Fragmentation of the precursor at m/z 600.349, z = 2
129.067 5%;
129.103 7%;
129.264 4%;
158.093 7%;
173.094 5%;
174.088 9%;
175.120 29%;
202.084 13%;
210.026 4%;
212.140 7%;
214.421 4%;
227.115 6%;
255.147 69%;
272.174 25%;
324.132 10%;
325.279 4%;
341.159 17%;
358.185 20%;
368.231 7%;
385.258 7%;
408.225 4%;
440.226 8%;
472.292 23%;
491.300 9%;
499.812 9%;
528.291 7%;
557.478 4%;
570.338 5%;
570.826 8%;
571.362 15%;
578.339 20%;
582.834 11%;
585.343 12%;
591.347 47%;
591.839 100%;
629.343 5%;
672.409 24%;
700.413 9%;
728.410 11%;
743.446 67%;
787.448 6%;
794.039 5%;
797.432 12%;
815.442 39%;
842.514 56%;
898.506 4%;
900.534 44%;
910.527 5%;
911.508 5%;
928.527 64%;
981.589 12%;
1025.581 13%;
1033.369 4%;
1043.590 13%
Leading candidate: NSRVATVSLPR (99%)
Modifications: none
Chemical formula: C50H90N18O16
Monoisotopic mass: 1198.6782 Da
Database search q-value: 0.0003
Protein match: Trypsin (P00761)
Position in protein: 105-115
Organism: Sus scrofa
Precursor neutral mass: 1198.683 Da
Peptide ends: one end was not made by the enzyme
Peak annotations:
158.09 y1-NH3
173.09 AT internal
174.09 a2
175.12 y1
202.08 b2
255.15 y2-NH3
272.17 y2
341.16 b3-NH3
358.19 b3
368.23 y3-NH3
385.26 y3
408.23 b8^2+
440.23 b4-NH3
472.29 y4
491.30 y9-NH3^2+
499.81 y9^2+
528.29 b5
571.36 y5
591.35 precursor-H2O^2+
591.84 precursor-NH3^2+
629.34 b6
672.41 y6
700.41 a7
728.41 b7
743.45 y7
787.45 a8
797.43 b8-H2O
815.44 b8
842.51 y8
900.53 a9
911.51 b9-NH3
928.53 b9
981.59 y9-NH3
1025.58 b10

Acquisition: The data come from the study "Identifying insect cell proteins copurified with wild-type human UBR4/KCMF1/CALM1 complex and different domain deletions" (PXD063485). The material is from Trichoplusia ni. Experimental condition: strain: High Five cells; material: purified recombinant human UBR4/KCMF1/CALM1 complex with copurified insect proteins; extract: HisTrap affinity and size-exclusion purification. Digestion protease: trypsin. Instrument and fragmentation method: Orbitrap Exploris 480, HCD.